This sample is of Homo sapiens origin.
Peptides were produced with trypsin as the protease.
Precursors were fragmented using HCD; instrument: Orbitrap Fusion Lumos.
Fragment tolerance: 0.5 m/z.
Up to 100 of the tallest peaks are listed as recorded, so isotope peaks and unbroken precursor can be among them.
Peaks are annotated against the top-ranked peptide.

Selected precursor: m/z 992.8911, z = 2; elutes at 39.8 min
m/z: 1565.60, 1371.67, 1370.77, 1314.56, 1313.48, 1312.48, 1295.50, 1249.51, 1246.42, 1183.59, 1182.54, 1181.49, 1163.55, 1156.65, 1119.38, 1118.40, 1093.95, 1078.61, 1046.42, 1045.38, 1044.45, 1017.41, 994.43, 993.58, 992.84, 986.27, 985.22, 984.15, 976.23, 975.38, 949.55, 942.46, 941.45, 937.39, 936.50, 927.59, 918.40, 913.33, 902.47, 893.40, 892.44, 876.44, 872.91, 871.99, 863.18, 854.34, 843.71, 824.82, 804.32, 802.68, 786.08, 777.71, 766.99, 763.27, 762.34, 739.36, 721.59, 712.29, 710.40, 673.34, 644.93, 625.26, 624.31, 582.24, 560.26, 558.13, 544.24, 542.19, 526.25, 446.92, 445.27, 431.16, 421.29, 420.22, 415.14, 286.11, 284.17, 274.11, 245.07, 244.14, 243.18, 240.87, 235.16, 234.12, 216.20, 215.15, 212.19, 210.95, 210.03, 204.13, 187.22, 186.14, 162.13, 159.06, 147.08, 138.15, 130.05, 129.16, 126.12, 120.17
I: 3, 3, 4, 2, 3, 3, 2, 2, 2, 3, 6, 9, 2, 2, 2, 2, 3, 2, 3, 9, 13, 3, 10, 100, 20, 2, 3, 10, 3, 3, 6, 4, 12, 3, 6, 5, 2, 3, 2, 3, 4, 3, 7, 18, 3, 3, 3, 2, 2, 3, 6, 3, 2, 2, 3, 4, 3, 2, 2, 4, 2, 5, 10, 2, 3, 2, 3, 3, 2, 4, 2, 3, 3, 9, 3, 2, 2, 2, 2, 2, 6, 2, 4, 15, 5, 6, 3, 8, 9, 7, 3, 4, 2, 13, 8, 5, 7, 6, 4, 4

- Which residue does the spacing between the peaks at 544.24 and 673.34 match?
  Subtraction gives 129.10, which matches the residue mass of glutamate (E) (129.04).

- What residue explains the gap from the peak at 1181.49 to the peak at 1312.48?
  The gap amounts to 130.99; the matching residue is methionine (M) at residue mass 131.04.

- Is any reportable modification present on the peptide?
  Negative.

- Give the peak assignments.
  y1+ 147.08
y2+ 234.12
y3+ 420.22
y5+ 624.31
y6+ 739.36
y7+ 854.34
y8+ 941.45
y9+ 1044.45
y10+ 1181.49
y11+ 1312.48
y13++ 786.08
y15++ 871.99
y16++ 936.50
b2+ 243.18
b4+ 415.14
b5+ 544.24
b6+ 673.34
b7+ 804.32
b11+ 1246.42
b14+ 1565.60
b15++ 876.44
y1-H2O+ 129.16
y1-NH3+ 130.05
y11-NH3+ 1295.50
b5-H2O+ 526.25
a2+ 215.15
precursor-H2O++ 984.15
immonium F 120.17
immonium W 159.06
y3+ M+1 421.29
y5+ M+1 625.26
y8+ M+1 942.46
y9+ M+1 1045.38
y10+ M+1 1182.54
y11+ M+1 1313.48

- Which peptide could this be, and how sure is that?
  IEGDEEMHCSDDGFWSK
Conf.: secure, 99%
Alternative assignments: none

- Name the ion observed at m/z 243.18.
  m/z 243.18 represents b2+, namely the first 2 residues (IE), charge 1+.

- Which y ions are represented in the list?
  y1, y2, y3, y5, y6, y7, y8, y9, y10, y11, y13, y15 and y16.